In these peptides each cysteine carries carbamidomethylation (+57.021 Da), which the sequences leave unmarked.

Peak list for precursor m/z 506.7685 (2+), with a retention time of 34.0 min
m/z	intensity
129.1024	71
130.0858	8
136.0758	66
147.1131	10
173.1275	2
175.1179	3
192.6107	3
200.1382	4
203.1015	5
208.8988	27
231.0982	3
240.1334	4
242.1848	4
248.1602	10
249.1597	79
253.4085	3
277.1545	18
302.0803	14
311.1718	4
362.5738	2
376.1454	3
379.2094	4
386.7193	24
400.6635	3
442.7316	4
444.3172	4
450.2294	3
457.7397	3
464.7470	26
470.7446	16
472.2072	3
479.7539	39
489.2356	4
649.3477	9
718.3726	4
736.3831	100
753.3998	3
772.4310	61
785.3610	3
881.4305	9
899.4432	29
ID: IYSSSNITK
Estimated probability: 0.99
Competing matches: nothing close
Monoisotopic mass: 1011.5237 Da
Mass error: -1.2 ppm
Protein: LytR family transcriptional regulator (BSQ49_01390, A0A3S6QM85)
Species: Liquorilactobacillus hordei
Residues whose order the peaks leave open: S4-I7
Identified fragments: y1-H2O 129.1024 | y1-NH3 130.0858 | Y immonium 136.0758 | y1 147.1131 | y2 248.1602 | a2 249.1597 | b2 277.1545 | SSSN internal 376.1454 | y8++ 450.2294 | y6 649.3477 | y7-H2O 718.3726 | y7 736.3831 | y8-H2O 881.4305 | y8 899.4432

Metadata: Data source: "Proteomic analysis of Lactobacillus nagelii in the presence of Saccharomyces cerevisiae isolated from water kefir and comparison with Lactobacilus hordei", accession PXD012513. Label-free proteomics of water kefir lactic acid bacteria (Lactobacillus nagelii and Lactobacillus hordei) grown alone or in co-culture with Saccharomyces cerevisiae, to predict metabolic exchange between bacteria and yeast. Cultures were grown in water kefir medium for 10 h in triplicate; this dataset holds a single-culture L. hordei run. The sample: organism: Liquorilactobacillus hordei; strain: TMW 1.1822; material: whole culture cells; treatment: none (single culture); time: 10 hour; medium: water kefir medium. Protease used: trypsin. The fragmentation method was HCD, and the measurements were made on Q Exactive HF.